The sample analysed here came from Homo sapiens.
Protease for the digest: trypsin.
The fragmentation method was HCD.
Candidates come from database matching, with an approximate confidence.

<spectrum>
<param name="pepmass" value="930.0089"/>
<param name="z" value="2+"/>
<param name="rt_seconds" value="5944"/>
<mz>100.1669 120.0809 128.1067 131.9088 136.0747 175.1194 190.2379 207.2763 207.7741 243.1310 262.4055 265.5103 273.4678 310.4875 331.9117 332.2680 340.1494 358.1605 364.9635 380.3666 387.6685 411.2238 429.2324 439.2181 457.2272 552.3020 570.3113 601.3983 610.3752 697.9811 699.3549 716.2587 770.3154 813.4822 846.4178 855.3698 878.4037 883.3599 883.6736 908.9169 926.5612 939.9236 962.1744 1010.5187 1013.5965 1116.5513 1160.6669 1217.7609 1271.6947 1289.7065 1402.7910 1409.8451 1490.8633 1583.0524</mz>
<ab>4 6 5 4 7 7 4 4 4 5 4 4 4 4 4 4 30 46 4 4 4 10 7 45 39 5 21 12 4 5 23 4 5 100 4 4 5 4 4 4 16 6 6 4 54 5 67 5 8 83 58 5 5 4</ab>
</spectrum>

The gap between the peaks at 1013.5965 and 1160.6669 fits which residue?
The gap is 147.0704, which matches phenylalanine (F), residue mass 147.0684.

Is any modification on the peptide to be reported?
Yes - acetylation on the N-terminus.

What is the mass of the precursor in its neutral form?
Using (m/z − 1.00728) × 2, the mass is 1858.003 Da.

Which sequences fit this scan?
[+42.0106]-LDSVIEFSIPDSLLIR
Confidence: 99%

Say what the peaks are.
imm. F at 120.0809, a1 at 128.1067, y1 at 175.1194, a2 at 243.1310, b3-H2O at 340.1494, b3 at 358.1605, a4 at 429.2324, b4-H2O at 439.2181, b4 at 457.2272, b5-H2O at 552.3020, b5 at 570.3113, y5 at 601.3983, b6 at 699.3549, y7 at 813.4822, b7 at 846.4178, y8 at 926.5612, y9 at 1013.5965, y10 at 1160.6669, y11-H2O at 1271.6947, y11 at 1289.7065, y12 at 1402.7910

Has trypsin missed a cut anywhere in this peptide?
The peptide contains none.